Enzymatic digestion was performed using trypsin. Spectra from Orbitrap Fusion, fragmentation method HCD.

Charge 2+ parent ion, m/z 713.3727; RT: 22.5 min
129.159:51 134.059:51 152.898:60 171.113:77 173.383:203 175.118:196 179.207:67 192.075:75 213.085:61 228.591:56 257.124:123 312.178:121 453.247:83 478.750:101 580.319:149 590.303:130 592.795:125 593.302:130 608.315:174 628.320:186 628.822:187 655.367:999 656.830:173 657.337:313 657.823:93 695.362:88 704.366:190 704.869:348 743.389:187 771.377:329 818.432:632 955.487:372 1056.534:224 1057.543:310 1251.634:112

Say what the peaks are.
171.113 = b2, 175.118 = y1, 257.124 = internal GAGA, 312.178 = y2, 453.247 = b6-18, 580.319 = a7, 590.303 = b7-18, 592.795 = y10(2+), 593.302 = y10(2+) M+1, 608.315 = b7, 628.320 = y11(2+), 628.822 = y11(2+) M+1, 655.367 = y5, 656.830 = y12(2+), 704.366 = p-18(2+), 771.377 = b8, 818.432 = y6, 955.487 = y7, 1056.534 = y8, 1251.634 = b12

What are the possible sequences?
LGAGATHYPFVHR (99%)

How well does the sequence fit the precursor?
From the calculated m/z, 713.3729, an error of -0.3 ppm follows.

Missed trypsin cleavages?
No.